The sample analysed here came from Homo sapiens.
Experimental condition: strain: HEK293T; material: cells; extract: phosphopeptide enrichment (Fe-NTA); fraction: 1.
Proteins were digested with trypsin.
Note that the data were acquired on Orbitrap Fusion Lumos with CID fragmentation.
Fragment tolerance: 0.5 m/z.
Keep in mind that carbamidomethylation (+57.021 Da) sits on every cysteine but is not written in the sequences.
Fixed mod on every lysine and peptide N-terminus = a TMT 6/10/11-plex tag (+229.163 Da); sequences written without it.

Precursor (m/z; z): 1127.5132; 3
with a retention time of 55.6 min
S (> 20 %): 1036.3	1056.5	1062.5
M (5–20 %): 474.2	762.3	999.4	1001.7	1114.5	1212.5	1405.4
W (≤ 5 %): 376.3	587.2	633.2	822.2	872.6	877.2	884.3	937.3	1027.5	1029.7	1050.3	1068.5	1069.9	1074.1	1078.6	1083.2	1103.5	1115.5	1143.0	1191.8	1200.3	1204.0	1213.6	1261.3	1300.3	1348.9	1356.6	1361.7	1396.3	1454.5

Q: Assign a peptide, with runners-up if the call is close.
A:
  EDLPAENGETKTEES(ph)PAS(ph)DEAGEK - probable, 95%

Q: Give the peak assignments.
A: 474.2 (b2), 587.2 (b3), 872.6 (b12++), 999.4 (y14-H3PO4++), 1001.7 (b14++), 1036.3 (b15-H3PO4++), 1143.0 (y17-H3PO4++), 1204.0 (b18-H3PO4++), 1212.5 (y9), 1213.6 (y9 isotope), 1261.3 (b19-H3PO4++), 1300.3 (y20-H3PO4++)

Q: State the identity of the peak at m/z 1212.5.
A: That's y9 at m/z 1212.5, in other words the last 9 residues (PASDEAGEK), charge 1+.

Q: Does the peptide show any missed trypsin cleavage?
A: Missed cleavages: 1; C-terminal to K11.

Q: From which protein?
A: Non-histone chromosomal protein HMG-14 (HMGN1, P05114), residues 72 to 95.